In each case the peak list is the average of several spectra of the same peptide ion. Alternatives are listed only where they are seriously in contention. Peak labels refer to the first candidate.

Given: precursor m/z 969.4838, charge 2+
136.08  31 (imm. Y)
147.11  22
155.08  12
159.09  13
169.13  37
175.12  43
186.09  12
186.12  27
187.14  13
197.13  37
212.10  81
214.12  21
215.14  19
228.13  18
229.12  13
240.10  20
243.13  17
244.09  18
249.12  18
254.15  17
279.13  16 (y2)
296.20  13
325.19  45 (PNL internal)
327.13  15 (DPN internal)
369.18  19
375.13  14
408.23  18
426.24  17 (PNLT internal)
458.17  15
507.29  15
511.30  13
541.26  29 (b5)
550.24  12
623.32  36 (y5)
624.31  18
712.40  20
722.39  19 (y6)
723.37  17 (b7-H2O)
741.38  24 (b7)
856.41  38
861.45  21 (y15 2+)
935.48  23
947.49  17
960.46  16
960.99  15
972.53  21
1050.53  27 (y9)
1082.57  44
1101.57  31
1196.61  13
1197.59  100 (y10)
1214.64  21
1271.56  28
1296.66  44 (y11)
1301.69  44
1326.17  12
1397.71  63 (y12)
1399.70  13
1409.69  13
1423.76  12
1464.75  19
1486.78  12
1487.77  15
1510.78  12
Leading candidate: TDPNLTVFN[+0.9840]NVVTSRPY
ID confidence: 90%
Could also be: TDPNLTVFNN[+0.9840]VVTSRPY, 5%
Same sequence; the site is what is uncertain.
Mods: deamidation on N9
Elemental formula: C86H132N22O29
Source protein: Phosphoethanolamine transferase EptC (eptC, P0CB39)
Position in protein: 271-287
Taxon: Escherichia coli

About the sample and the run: The sample was taken from Escherichia coli. Fragmentation method: HCD.